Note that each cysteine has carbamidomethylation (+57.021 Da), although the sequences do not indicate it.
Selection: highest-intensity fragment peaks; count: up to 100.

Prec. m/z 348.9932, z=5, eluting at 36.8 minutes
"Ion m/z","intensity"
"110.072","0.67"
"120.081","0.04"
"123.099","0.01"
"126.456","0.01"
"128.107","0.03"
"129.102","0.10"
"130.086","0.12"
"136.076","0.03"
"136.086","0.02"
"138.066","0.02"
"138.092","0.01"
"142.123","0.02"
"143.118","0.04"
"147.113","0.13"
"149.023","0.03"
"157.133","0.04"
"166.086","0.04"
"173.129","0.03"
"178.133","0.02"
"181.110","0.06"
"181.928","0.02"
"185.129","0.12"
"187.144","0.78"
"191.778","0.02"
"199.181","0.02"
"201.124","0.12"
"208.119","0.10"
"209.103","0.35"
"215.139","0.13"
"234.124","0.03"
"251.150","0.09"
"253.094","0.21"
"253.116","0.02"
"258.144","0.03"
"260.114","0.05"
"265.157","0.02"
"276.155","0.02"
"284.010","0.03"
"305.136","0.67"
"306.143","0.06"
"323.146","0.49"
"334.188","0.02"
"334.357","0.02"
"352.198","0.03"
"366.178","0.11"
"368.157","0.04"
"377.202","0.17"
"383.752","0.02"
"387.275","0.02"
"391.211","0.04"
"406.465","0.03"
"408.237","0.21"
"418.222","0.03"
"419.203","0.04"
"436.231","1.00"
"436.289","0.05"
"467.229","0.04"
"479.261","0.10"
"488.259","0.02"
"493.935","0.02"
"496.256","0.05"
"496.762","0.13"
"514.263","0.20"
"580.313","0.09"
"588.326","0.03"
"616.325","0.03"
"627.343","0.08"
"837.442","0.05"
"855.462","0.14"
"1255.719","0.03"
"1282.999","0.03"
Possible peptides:
1. HANIVTLHDIIHTEK 99%
Share of listed intensity explained: 83%
Bonds covered: 10 of 14
Source protein: Cyclin-dependent kinase 16 (CDK16, Q00536)
Residues: 220-234
Protein's organism: Homo sapiens
Neutral mass: 1739.930 Da
Peaks accounted for:
mz,ion
436.231,b4
187.144,internal TL-CO
305.136,b3-H2O
110.072,immonium H
323.146,b3
209.103,b2
253.094,internal HD
408.237,a4
514.263,y4
377.202,y3
855.462,y7
147.113,y1
215.139,internal TL
496.762,y8²⁺
130.086,y1-NH3
201.124,internal VT
366.178,internal LHD
479.261,internal LHDI
129.102,y1-H2O
251.150,internal LH
627.343,y5
181.110,a2
496.256,y4-H2O
837.442,y7-H2O
419.203,b4-NH3
368.157,internal HTE
418.222,b4-H2O
173.129,internal VT-CO
258.144,y2-H2O
352.198,internal TLH
276.155,y2
334.188,internal TLH-H2O

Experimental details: The material is from Homo sapiens. Digest: trypsin. Fragmentation technique: HCD.